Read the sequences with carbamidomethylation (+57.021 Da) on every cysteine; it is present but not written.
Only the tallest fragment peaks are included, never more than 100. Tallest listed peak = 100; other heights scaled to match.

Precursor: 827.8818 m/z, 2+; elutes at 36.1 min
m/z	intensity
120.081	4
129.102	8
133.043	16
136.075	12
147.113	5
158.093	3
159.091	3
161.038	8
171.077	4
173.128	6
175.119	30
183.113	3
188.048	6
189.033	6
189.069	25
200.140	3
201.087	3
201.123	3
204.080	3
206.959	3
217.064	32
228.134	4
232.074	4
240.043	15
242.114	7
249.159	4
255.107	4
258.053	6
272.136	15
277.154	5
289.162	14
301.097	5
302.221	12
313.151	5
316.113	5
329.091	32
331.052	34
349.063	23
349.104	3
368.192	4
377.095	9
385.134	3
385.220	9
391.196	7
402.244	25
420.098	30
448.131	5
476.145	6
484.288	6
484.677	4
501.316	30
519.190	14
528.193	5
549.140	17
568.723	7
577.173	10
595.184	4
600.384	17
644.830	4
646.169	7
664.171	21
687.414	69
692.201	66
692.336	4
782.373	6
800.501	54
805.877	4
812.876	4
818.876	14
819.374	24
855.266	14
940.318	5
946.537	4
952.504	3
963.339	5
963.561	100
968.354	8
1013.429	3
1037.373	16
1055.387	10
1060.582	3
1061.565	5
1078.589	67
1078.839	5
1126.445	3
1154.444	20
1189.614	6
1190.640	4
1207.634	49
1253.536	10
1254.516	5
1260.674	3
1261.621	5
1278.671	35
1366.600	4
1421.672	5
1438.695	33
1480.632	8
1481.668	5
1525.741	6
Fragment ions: 175.12 (y1) | 289.16 (y2) | 402.24 (y3) | 501.32 (y4) | 600.38 (y5) | 687.41 (y6) | 800.50 (y7) | 963.56 (y8) | 1078.59 (y9) | 1207.63 (y10) | 1278.67 (y11) | 1438.70 (y12) | 217.06 (b2) | 377.10 (b3) | 448.13 (b4) | 577.17 (b5) | 692.20 (b6) | 855.27 (b7) | 968.35 (b8) | 1055.39 (b9) | 1154.44 (b10) | 1253.54 (b11) | 1366.60 (b12) | 1480.63 (b13) | 158.09 (y1-NH3) | 272.14 (y2-NH3) | 385.22 (y3-NH3) | 484.29 (y4-NH3) | 946.54 (y8-NH3) | 1060.58 (y9-H2O) | 1061.57 (y9-NH3) | 1189.61 (y10-H2O) | 1260.67 (y11-H2O) | 1421.67 (y12-NH3) | 1037.37 (b9-H2O) | 189.07 (a2) | 349.10 (a3) | 818.88 (precursor-H2O++) | 819.37 (precursor-NH3++) | 173.13 (internal LS-CO) | 183.11 (internal LS-H2O) | 200.14 (internal LN-CO) | 201.09 (internal AE) | 201.12 (internal LS) | 204.08 (internal CA-CO) | 228.13 (internal LN) | 232.07 (internal CA) | 249.16 (internal YL-CO) | 277.15 (internal YL) | 301.10 (internal S[Dehydrated]CA) | 316.11 (internal AED) | 476.15 (internal CAED) | 133.04 (imm. C(cam)) | 136.08 (imm. Y)
Possible sequences: {"M[Oxidation]S[Dehydrated]CAEDYLSVVLNR": 0.90}
PTMs: oxidation on M1 and dehydration on S2
Molecular formula: C69H111N19O24S2
Precursor mass error: -0.0 ppm
Matched intensity: 71%
Bonds covered: 12 of 13
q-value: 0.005
Neutral mass: 1653.749 Da

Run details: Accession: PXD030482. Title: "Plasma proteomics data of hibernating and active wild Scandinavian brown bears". In terms of species, the sample is from Ursus arctos arctos. Plasma proteomics of wild subadult Scandinavian brown bears sampled during hibernation (winter) and in the active state (summer). Paired winter and summer samples from the same bears allow identification of proteins linked to hibernation physiology. Experimental condition: material: blood plasma (EDTA); extract: 50K MWCO filter permeate. Proteolysis: trypsin. Instrument: Q Exactive HF, HCD.